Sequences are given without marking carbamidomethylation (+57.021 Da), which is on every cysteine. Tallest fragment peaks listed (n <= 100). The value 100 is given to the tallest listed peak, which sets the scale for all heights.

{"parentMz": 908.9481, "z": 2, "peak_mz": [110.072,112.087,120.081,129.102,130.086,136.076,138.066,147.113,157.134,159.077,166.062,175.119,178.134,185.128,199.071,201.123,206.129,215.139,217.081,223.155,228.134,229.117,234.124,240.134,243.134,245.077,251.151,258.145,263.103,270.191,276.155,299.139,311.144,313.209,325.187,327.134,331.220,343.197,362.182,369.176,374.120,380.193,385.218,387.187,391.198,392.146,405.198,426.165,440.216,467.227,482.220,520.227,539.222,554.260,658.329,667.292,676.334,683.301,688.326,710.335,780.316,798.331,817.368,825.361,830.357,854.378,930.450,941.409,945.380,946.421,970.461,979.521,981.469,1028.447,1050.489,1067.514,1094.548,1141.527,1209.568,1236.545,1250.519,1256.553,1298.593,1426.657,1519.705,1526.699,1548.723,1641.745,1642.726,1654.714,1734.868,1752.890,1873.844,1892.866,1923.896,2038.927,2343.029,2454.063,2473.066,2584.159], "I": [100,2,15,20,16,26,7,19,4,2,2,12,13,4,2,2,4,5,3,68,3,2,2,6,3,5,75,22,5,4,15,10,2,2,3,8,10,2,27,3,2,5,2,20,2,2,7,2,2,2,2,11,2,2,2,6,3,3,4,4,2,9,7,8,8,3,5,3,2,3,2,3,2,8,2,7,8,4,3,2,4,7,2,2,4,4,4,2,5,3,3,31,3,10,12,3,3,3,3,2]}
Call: YYLNLVLM[Oxidation]DTEDRR (0.90)
Formula: C79H125N21O26S
Monoisotopic mass: 1815.8825 Da
Bonds covered: 6 of 13
Precursor neutral mass: 1815.882 Da
Peak labels: 175.119 (y1), 331.220 (y2), 676.334 (y5), 327.134 (b2), 440.216 (b3), 554.260 (b4), 313.209 (y2-H2O), 658.329 (y5-H2O), 299.139 (a2), 112.087 (immonium R-NH3), 136.076 (immonium Y)

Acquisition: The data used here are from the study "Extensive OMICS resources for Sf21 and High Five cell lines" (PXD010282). The study's record names Spodoptera frugiperda and Trichoplusia ni. Sample conditions: strain: Sf21; material: cells; extract: tryptic peptides, high pH reversed-phase prefractionated; method: MaxQuant Andromeda peak list, HCD FTMS. Digest: trypsin. Fragments with a clear isotope pattern were recalculated as singly charged ions.